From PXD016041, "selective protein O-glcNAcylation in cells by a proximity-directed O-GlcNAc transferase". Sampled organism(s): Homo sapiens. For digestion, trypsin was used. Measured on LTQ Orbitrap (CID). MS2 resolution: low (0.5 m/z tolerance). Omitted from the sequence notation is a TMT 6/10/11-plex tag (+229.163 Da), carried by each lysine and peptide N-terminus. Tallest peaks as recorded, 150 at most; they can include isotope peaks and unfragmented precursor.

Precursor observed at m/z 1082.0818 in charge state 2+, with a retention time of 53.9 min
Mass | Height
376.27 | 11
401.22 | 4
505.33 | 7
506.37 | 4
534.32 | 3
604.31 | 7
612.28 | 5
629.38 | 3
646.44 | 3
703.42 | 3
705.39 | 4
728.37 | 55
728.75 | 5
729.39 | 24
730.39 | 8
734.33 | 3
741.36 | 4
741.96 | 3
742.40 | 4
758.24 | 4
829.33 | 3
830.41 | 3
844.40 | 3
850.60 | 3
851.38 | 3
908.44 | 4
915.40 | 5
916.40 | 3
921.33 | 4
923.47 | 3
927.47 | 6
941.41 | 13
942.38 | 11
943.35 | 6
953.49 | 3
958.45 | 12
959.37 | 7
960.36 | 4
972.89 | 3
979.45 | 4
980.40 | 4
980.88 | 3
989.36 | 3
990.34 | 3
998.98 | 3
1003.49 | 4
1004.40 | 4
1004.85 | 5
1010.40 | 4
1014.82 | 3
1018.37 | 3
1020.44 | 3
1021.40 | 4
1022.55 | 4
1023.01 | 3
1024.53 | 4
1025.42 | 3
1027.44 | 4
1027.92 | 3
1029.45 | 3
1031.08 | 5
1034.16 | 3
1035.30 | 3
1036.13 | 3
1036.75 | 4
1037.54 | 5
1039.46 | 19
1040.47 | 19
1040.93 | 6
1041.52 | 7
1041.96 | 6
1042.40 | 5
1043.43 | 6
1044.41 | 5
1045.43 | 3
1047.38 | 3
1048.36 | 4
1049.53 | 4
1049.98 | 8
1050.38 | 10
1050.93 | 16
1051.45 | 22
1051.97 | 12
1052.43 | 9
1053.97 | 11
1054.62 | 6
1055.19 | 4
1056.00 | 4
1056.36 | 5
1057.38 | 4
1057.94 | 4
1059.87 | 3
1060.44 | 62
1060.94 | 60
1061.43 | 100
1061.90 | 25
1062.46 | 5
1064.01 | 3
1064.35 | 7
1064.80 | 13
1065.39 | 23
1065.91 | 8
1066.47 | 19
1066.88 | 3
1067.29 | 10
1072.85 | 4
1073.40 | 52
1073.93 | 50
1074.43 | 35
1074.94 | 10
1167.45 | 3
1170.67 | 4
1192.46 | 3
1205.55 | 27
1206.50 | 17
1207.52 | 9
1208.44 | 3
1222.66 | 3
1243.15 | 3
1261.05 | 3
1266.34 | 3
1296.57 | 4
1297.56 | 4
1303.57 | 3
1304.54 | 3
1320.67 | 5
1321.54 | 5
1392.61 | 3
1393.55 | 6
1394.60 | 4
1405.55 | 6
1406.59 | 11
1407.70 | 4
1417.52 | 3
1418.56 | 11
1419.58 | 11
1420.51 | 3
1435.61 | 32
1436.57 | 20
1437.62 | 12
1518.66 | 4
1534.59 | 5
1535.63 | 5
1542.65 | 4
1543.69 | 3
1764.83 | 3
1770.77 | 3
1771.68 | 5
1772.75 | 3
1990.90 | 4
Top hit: DAVRGNDTFVTLDEILR
Chance of being right: 0.90
Modifications: only the fixed ones
Chemical formula: C91[13C]4H156N25[15N]O31
Error: -2.0 ppm
Intensity explained: 25%
Bonds covered: 6 of 16
Protein: Double-strand break repair protein MRE11 (MRE11, P49959)
Protein's organism: Homo sapiens
Measured neutral mass: 2162.149 Da
Residues whose order the peaks leave open: D1-G5, D7-F9, V10-T11, D13-E14, I15-R17
Fragment ions:
401.22: y3
728.37: b5
741.36: y6-17
941.41: y8-17
958.45: y8
959.37: y8 13C
1040.47: b8-18
1073.40: precursor-18^2
1073.93: precursor-17^2
1205.55: b9
1303.57: y11-18
1321.54: y11
1405.55: b11
1418.56: y12-17
1419.58: y12-17 13C
1435.61: y12
1436.57: y12 13C
1518.66: b12